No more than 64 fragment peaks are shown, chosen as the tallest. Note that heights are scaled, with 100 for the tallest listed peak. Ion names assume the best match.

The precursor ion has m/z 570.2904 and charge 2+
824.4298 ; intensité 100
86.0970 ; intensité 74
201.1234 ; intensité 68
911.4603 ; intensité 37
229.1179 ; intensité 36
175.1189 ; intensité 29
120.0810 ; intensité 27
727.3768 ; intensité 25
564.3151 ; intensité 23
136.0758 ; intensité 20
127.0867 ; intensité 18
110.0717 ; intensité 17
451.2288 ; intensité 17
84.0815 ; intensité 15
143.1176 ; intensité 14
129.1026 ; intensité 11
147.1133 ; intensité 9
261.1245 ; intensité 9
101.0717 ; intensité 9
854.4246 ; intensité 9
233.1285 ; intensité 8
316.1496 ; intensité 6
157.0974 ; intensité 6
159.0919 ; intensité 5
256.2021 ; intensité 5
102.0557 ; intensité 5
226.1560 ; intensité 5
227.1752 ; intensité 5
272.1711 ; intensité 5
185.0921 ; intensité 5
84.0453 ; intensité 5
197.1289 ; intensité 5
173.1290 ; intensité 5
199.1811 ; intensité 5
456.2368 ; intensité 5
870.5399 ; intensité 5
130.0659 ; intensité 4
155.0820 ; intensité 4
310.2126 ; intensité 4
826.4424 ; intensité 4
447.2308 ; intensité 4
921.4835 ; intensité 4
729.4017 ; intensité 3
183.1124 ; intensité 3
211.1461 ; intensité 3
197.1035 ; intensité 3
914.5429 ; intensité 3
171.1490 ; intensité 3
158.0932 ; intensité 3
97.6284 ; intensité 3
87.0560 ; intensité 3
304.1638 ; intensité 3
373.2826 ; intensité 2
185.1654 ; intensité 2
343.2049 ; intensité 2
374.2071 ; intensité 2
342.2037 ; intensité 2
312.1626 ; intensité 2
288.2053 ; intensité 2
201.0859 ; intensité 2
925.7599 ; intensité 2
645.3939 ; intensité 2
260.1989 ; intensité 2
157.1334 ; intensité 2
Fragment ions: 84.05: imm E-H2O | 86.10: imm L/I | 102.06: imm E | 120.08: imm F | 136.08: imm Y | 157.10: internal SP-CO | 158.09: y1-NH3 | 175.12: y1 | 185.09: internal SP | 201.12: a2 | 229.12: b2 | 233.13: internal PY-CO | 261.12: internal PY | 304.16: y2 | 316.15: b3 | 374.21: internal PYL | 447.23: y7-H2O^2 | 451.23: y3 | 456.24: y7^2 | 564.32: y4 | 727.38: y5 | 824.43: y6 | 911.46: y7
What it could be:
  DLSPYLFER	99%
Molecular formula: C53H78N12O16; Theoretical neutral mass: 1138.5659 Da; Precursor mass error: +0.3 ppm; Intensity explained: 71%; Bond coverage: 7 of 8; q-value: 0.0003

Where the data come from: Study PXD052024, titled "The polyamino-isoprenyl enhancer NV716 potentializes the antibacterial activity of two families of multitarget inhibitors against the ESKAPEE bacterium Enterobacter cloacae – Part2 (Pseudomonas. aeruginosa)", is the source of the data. The sample derives from Pseudomonas aeruginosa BWHPSA046. Recorded for this sample: strain: PAO1; material: total cell lysate; extract: streptavidin enrichment of desthiobiotin-clicked proteins. Digestion protease: trypsin. Spectrometer: Q Exactive Plus. Fragment peaks have been charge-reduced to 1+ wherever their charge could be determined.